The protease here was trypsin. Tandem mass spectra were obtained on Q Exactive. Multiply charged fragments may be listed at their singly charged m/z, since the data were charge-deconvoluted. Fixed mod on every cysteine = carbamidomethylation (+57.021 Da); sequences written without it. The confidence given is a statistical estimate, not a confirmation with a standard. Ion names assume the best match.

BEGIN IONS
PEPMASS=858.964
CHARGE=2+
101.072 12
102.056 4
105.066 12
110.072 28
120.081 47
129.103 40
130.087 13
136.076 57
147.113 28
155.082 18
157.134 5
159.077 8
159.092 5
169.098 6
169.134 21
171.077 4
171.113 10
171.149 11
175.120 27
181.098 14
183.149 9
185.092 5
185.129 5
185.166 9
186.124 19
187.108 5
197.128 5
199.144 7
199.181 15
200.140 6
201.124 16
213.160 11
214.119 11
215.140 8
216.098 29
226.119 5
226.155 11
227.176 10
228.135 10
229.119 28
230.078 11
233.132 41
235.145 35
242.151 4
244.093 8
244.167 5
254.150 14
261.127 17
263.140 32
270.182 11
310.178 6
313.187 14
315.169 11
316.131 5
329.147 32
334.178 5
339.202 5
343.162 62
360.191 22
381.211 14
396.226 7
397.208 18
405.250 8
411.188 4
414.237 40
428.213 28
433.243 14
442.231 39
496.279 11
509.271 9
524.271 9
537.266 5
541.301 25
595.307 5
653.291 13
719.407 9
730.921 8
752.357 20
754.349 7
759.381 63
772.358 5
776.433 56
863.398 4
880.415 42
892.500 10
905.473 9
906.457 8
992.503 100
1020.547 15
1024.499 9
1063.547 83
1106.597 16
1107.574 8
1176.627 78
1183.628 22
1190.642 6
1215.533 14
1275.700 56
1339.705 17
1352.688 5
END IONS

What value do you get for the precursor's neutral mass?
In daltons, 1715.913, from (m/z − 1.00728) × 2.

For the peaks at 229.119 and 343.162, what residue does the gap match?
It works out to 114.043, which fits asparagine (N) (residue mass 114.043).

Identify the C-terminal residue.
Lysine (K).

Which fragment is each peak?
m/z 147.113: y1 +K
m/z 310.178: y2 +Y
m/z 381.211: y3 +A
m/z 509.271: y4 +Q
m/z 719.407: y6 +PL
m/z 776.433: y7 +G
m/z 905.473: y8 +E
m/z 992.503: y9 +S
m/z 1063.547: y10 +A
m/z 1176.627: y11 +L
m/z 1275.700: y12 +V
m/z 229.119: b2 +ID
m/z 343.162: b3 +N
m/z 442.231: b4 +V
m/z 541.301: b5 +V
m/z 129.103: y1-H2O
m/z 130.087: y1-NH3
m/z 524.271: b5-NH3
m/z 1190.642: b12-H2O
m/z 201.124: a2
m/z 315.169: a3
m/z 414.237: a4
m/z 313.187: internal NVV
m/z 329.147: internal DNV
m/z 339.202: internal PLQ
m/z 396.226: internal GPLQ
m/z 397.208: internal EGPL
m/z 428.213: internal DNVV
m/z 101.072: imm Q
m/z 102.056: imm E
m/z 136.076: imm Y

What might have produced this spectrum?
1) IDNVVLASEGPLQAYK: near certain, 99%